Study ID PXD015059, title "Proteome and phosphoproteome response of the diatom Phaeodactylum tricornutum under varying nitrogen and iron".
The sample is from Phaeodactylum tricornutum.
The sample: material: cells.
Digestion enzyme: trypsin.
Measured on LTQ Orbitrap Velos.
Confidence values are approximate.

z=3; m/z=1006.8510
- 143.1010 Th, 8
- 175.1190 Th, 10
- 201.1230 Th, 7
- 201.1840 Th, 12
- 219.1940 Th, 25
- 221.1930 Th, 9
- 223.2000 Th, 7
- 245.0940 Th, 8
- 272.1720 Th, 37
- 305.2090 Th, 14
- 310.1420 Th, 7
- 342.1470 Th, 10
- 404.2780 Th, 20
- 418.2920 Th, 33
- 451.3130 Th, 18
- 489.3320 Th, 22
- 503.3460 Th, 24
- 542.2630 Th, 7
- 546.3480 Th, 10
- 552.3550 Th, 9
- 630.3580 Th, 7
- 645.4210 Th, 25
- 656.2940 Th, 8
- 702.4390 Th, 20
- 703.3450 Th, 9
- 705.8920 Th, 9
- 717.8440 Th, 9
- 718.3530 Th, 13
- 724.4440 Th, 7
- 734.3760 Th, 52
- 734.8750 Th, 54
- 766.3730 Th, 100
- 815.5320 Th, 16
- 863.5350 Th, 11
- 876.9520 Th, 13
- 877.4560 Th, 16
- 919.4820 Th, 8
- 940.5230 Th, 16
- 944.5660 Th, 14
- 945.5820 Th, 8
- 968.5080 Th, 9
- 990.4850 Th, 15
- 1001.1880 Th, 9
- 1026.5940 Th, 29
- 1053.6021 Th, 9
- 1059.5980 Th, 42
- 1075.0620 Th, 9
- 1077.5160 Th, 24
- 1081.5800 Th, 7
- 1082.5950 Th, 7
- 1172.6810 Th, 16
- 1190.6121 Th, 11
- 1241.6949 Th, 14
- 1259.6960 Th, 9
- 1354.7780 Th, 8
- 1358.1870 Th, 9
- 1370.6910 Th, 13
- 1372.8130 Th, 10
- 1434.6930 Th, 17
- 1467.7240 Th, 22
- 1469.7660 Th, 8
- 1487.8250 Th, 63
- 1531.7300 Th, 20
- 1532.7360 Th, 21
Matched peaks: y1+ at 175.12, y2+ at 272.17, y6+ at 703.35, y9+ at 990.49, y10+ at 1077.52, y11+ at 1190.61, y13+ at 1434.69, y13++ at 717.84, y14+ at 1531.73, y14++ at 766.37, b1+ at 418.29, b2+ at 489.33, b3+ at 546.35, b4+ at 645.42, b5+ at 702.44, b6+ at 815.53, b7+ at 944.57, b8+ at 1059.60, b9+ at 1172.68, b10+ at 1259.70, b11+ at 1372.81, b12+ at 1487.83, y13-CH4SO+ at 1370.69, y14-CH4SO++ at 734.38, b10-H2O+ at 1241.69, b11-H2O+ at 1354.78, precursor-NH3+++ at 1001.19, LS internal at 201.12, PM(ox) internal at 245.09, DPP internal at 310.14, PPM(ox) internal at 342.15, PPM(ox)LS internal at 542.26, y14-CH4SO++ iso1 at 734.88, y14+ iso1 at 1532.74
Possible peptides:
* (itraq8)-LAGVGLEDLSLDPPM(ox)LSSTVNSTEPR - 0.99
Mods: an iTRAQ 8-plex tag on the N-terminus and oxidation on M15 | Elemental formula: C122[13C]7H216N33[15N]O46S | Mass error: -7.4 ppm | Matched intensity: 67% | Bond coverage: 19 of 25 | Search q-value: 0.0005 | From protein: Uncharacterized protein (PTTT1_LOCUS46643, A0A8J9TE48)